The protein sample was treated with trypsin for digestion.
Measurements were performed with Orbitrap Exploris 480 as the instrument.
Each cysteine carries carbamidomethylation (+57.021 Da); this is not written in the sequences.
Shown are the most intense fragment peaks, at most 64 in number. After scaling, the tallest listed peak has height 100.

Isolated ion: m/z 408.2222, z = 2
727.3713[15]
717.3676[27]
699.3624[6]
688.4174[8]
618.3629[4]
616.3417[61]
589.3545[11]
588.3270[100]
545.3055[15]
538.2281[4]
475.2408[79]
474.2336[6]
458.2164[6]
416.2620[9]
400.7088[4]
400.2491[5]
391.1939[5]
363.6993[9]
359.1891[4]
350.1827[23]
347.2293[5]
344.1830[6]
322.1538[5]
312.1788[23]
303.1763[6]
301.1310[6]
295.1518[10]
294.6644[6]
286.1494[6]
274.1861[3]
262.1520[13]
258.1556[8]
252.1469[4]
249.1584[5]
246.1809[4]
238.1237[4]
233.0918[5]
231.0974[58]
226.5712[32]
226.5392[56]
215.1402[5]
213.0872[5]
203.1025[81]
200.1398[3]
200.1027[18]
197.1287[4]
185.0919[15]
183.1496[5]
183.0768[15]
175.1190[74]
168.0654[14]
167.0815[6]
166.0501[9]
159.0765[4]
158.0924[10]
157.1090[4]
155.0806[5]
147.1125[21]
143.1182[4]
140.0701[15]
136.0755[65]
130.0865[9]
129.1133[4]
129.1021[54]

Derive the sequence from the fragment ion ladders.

Since the precursor at m/z 408.2222 has charge 2+, its neutral mass is 814.430 Da.

y series, C-terminal residue first, counted from water plus a proton (19.018):
y1 175.1190: +156.1012 = R
y2 303.1763: +128.0573 = Q
y3 416.2620: +113.0857 = L/I
y4 545.3055: +129.0435 = E
y5 616.3417: +71.0362 = A
Whole peptide (MH+) minus the last y ion: 199.10 = possibly A + Q

Combined: <199.10>AELQR. These steps give only the mass of each gap. Read L as L or I.

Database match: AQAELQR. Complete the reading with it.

199.10: AQ, 199.096 by calculation
Whole peptide: calculated 814.430 Da, measured 814.430.

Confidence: near certain, 98%
What each peak is:
175.1190,y1
303.1763,y2
416.2620,y3
545.3055,y4
616.3417,y5
200.1027,b2
157.1090,y1-H2O
158.0924,y1-NH3
286.1494,y2-NH3
727.3713,y6-NH3
363.6993,y6-H2O++
183.0768,b2-NH3
129.1133,imm(R)